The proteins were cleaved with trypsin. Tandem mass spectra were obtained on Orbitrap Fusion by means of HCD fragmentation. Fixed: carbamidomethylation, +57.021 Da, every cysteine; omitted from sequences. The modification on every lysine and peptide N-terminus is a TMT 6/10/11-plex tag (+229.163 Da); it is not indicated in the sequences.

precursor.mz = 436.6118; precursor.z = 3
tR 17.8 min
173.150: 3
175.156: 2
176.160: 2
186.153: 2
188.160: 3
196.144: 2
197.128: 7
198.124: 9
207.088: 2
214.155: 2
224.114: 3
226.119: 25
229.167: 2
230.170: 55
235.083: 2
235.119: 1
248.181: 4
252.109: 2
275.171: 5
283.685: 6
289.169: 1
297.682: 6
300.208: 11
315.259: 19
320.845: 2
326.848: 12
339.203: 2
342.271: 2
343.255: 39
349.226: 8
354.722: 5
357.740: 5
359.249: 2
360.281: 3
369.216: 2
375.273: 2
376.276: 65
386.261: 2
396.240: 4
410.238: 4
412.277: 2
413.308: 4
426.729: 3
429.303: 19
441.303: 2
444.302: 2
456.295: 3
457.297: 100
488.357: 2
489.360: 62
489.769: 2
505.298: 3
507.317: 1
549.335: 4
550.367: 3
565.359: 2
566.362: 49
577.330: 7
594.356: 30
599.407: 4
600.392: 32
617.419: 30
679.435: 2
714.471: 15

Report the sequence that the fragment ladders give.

Given a precursor m/z of 436.6118 and a charge of 3+, the neutral mass equals 1306.814 Da.

The y ions, taken from the C-terminus, build up from water plus a proton (19.018):
y1 376.276: +357.258 = K(+229.16)
y2 489.360: +113.084 = L/I
y3 617.419: +128.059 = Q
y4 714.471: +97.052 = P
Last y ion to MH+: 593.35 = an unread stretch

b ions: N-terminus first, starting mass one proton (1.007):
b1 343.255: +342.248 = L/I with the terminal +229.16
b2 457.297: +114.042 = N
b3 594.356: +137.059 = H

INHPQIK is the matched peptide, and its calculated mass is 1306.813 Da. The mass differences alone cannot distinguish L from I.

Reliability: 99%
Annotation: b2 at 457.30; y1 at 376.28; y2 at 489.36; tag ion at 230.17; a3 at 566.36; b1 at 343.26; y3-NH3 at 600.39; y3 at 617.42; b3 at 594.36; internal-PQ at 226.12; a1 at 315.26; a2 at 429.30; y4 at 714.47; internal-PQ-CO at 198.12; y4-NH3++ at 349.23; b3-NH3 at 577.33; b3++ at 297.68; y4++ at 357.74; b5++ at 410.24; y3-H2O at 599.41; internal-NH-CO at 224.11; internal-NH at 252.11; internal-PQI at 339.20; y1-NH3 at 359.25; internal-HP at 235.12; b3-NH3++ at 289.17